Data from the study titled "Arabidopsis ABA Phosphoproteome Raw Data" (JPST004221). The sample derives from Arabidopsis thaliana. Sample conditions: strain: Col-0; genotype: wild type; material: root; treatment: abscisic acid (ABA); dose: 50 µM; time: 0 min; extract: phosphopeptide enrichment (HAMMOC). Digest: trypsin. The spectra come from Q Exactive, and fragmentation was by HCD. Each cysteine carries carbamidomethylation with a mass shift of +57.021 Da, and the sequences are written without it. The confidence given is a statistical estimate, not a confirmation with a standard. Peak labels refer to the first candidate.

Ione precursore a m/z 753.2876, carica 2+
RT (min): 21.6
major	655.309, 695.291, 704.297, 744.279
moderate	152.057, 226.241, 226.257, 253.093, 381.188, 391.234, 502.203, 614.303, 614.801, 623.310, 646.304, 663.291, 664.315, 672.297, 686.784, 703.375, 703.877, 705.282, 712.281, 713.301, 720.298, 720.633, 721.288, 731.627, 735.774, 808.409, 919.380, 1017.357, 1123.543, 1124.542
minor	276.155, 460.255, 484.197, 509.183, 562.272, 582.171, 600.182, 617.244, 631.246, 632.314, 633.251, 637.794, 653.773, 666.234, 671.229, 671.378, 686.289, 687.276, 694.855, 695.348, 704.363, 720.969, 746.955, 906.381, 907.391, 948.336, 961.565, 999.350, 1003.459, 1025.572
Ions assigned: 391.234 [y3 +PFK], 695.291 [y5 +HS(+79.97)], 906.381 [y7 +PN], 600.182 [b4], 948.336 [b7 +PNH], 460.255 [y4-H3PO4], 808.409 [y7-H3PO4], 502.203 [b4-H3PO4], 582.171 [b4-H2O], 713.301 [b6-H3PO4], 1017.357 [b8-H3PO4], 509.183 [b8-H3PO4++], 631.246 [b10-H3PO4++], 671.229 [b10-H2O++], 704.297 [p-H3PO4++], 721.288 [p-CH4SO++], 744.279 [p-H2O++]
Ranked matches:
1) ERM(+15.99)S(+79.97)PNHS(+79.97)PFK (99%)
PTMs: oxidation on M3, phosphorylation on S4 and phosphorylation on S8
Error: +2.3 ppm
Explained intensity: 46%
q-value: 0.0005
Order not fixed by the main ion series: E1-S4, P5-N6, P9-K11